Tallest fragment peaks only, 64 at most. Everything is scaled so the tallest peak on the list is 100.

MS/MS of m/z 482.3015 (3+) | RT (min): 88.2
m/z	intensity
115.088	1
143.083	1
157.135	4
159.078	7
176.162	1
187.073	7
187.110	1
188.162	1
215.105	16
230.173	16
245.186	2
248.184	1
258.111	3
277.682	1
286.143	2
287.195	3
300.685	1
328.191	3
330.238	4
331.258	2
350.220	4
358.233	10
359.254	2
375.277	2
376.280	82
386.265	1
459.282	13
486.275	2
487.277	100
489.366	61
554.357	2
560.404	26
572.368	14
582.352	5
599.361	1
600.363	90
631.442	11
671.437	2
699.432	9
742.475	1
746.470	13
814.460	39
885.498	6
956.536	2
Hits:
1. [TMT6plex]-GAEIVDAALK[TMT6plex] (99%)
PTMs: a TMT 6/10/11-plex tag on the N-terminus and a TMT 6/10/11-plex tag on K10; Chemical formula: C59[13C]8H115N13[15N]2O19; Calculated monoisotopic mass: 1443.8703 Da; Precursor error: +8.6 ppm; Intensity explained: 96%; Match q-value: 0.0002; Protein: 60 kDa chaperonin (Dhaf_0740, B8FW18); Species: Desulfitobacterium hafniense; Stretches of unproven order: none
Peak labels:
internal AA-28 115.09
internal AA 143.08
internal DA-28 159.08
internal DA 187.07
internal VD-28 187.11
internal VD 215.11
cleaved tag 230.17
y2^2+ 245.19
internal DAA 258.11
internal VDA 286.14
b1 287.20
internal IVD 328.19
a2 330.24
b2 358.23
y1-17 359.25
y1 376.28
a3 459.28
b3 487.28
y2 489.37
y3 560.40
a4 572.37
b4-18 582.35
b4 600.36
y4 631.44
a5 671.44
b5 699.43
y5 746.47
b6 814.46
b7 885.50
b8 956.54

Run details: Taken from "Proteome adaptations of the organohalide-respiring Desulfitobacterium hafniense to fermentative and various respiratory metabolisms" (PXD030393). In terms of species, the sample is from Desulfitobacterium hafniense DCB-2. Experimental condition: strain: DCB-2; material: cells; extract: OFF-Gel peptide fraction; fraction: 01. Enzymatic digestion was performed using trypsin. Which instrument and fragmentation? Orbitrap Fusion Lumos and HCD.